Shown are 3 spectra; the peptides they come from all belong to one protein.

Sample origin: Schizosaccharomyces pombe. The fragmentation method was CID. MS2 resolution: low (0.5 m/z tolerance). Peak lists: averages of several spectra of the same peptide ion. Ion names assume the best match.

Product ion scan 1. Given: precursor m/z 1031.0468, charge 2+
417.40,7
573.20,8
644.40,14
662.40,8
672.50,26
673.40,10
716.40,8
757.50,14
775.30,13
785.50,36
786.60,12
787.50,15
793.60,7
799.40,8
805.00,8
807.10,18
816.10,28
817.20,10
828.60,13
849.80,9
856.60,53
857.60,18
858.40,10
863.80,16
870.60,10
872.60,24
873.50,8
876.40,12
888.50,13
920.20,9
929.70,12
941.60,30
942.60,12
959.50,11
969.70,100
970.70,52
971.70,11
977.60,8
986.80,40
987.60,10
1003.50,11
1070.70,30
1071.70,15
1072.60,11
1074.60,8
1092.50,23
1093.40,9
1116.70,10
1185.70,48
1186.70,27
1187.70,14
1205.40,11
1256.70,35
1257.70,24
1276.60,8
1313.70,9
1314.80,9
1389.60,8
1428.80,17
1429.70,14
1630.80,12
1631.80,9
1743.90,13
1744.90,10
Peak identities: y9 at 876.40, y11 at 1092.50, y13 at 1276.60, y14 at 1389.60, b3 at 417.40, b5 at 573.20, b6 at 672.50, b7 at 785.50, b8 at 856.60, b9 at 969.70, b10 at 1070.70, b11 at 1185.70, b12 at 1256.70, b13 at 1313.70, b14 at 1428.80, b16 at 1630.80, b16 2+ at 816.10, b17 at 1743.90, b17 2+ at 872.60, b19 2+ at 986.80, y11-H2O at 1074.60, b19-H2O 2+ at 977.60, a6 at 644.40, a7 at 757.50, a8 at 828.60, a9 at 941.60, b6 iso1 at 673.40, b7 iso1 at 786.60, b8 iso1 at 857.60, b9 iso1 at 970.70, b10 iso1 at 1071.70, y11 iso1 at 1093.40, b11 iso1 at 1186.70, b12 iso1 at 1257.70, b13 iso1 at 1314.80, b14 iso1 at 1429.70, b16 iso1 at 1631.80, b17 iso1 at 1744.90
ID: LFRVGVLAITDAGDSDILDA
Conf.: confident, 99%
Close rivals: -

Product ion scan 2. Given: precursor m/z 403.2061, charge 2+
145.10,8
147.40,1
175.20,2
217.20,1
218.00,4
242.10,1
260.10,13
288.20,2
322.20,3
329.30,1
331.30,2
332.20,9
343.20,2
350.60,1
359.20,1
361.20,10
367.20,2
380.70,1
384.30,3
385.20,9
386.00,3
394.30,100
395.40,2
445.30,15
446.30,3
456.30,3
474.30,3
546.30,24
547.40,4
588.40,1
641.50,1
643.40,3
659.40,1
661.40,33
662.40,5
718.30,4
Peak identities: y3 at 332.20, y4 at 445.30, y5 at 546.30, y6 at 661.40, y7 at 718.30, b2 at 145.10, b3 at 260.10, b4 at 361.20, b5 at 474.30, y6-H2O at 643.40, y6-H2O 2+ at 322.20, b5-H2O at 456.30, precursor-H2O 2+ at 394.30, y5 iso1 at 547.40, y6 iso1 at 662.40
ID: SGDTINAK
Conf.: confident, 99%
Close rivals: -

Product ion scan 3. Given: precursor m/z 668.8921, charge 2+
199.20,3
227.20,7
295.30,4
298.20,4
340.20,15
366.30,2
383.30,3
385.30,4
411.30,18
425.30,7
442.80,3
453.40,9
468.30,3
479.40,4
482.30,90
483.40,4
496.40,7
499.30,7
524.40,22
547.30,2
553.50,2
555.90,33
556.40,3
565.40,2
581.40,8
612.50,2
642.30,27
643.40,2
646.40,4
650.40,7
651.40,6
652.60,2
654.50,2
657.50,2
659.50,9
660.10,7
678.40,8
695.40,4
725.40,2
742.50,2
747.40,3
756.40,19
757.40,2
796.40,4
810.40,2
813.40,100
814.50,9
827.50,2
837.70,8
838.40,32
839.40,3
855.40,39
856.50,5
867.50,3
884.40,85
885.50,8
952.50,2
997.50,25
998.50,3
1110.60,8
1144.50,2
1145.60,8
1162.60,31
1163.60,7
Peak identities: y3 at 385.30, y4 at 482.30, y5 at 642.30, y6 at 756.40, y7 at 813.40, y8 at 884.40, y8 2+ at 442.80, y9 at 997.50, y9 2+ at 499.30, y10 at 1110.60, y10 2+ at 555.90, y11 2+ at 612.50, b2 at 227.20, b3 at 340.20, b4 at 453.40, b5 at 524.40, b6 at 581.40, b7 at 695.40, b8 at 855.40, b9 at 952.50, b11 at 1162.60, y7-NH3 at 796.40, y8-NH3 at 867.50, b7-NH3 at 678.40, b8-NH3 at 838.40, b11-NH3 at 1145.60, a2 at 199.20, a4 at 425.30, a5 at 496.40, y4 iso1 at 483.40, y5 iso1 at 643.40, y6 iso1 at 757.40, y7 iso1 at 814.50, b8-NH3 iso1 at 839.40, b8 iso1 at 856.50, y8 iso1 at 885.50, y9 iso1 at 998.50, b11 iso1 at 1163.60
ID: LILIAGNC(+57.02)PPLR
Conf.: confident, 99%
Close rivals: -

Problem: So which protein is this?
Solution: Large ribosomal subunit protein eL30A (rpl3001, P52808).

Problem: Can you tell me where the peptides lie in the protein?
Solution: SGDTINAK (12-19), LILIAGNCPPLR (47-58), LFRVGVLAITDAGDSDILDA (90-109).

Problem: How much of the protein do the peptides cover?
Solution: Covered: 40 of 109 residues = 37%.